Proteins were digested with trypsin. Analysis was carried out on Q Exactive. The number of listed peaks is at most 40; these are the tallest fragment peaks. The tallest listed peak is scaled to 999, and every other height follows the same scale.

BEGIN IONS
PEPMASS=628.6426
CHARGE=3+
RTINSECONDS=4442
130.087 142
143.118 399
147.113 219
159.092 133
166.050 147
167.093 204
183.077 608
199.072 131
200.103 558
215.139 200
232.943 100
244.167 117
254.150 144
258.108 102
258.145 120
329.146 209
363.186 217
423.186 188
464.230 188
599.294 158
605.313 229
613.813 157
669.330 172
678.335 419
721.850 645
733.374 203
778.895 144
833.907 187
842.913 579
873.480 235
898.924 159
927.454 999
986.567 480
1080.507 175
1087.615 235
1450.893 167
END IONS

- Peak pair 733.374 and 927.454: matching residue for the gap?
  It works out to 194.080, which fits histidine (H) with carbamidomethylation (residue mass 194.080).

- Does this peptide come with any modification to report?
  The answer is yes: carbamidomethylation on H9.

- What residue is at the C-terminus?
  Residue: lysine (K).

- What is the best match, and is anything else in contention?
  1. AQELSEWIH[+57.0215]QLESEK, probability 90%

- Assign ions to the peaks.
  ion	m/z
y(1) +K	147.113
y(3) +SE	363.186
y(5) +LE	605.313
y(6) +Q	733.374
y(7) +H[+57.0215]	927.454
y(7)^2	464.230
y(9)^2 +WI	613.813
y(10)^2 +E	678.335
y(11)^2 +S	721.850
y(13)^2 +EL	842.913
b(2) +AQ	200.103
b(3) +E	329.146
y(1)-17	130.087
y(2)-18	258.145
y(10)-18^2	669.330
y(13)-18^2	833.907
b(2)-17	183.077
internal-QE	258.108
immonium W	159.092

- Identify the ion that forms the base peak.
  What appears at m/z 927.454 is y(7), namely the last 7 residues (HQLESEK), charge 1+.

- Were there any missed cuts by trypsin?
  Missed sites: 0.

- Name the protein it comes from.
  Troponin T, slow skeletal muscle (Tnnt1, O88346), residues 207 to 221.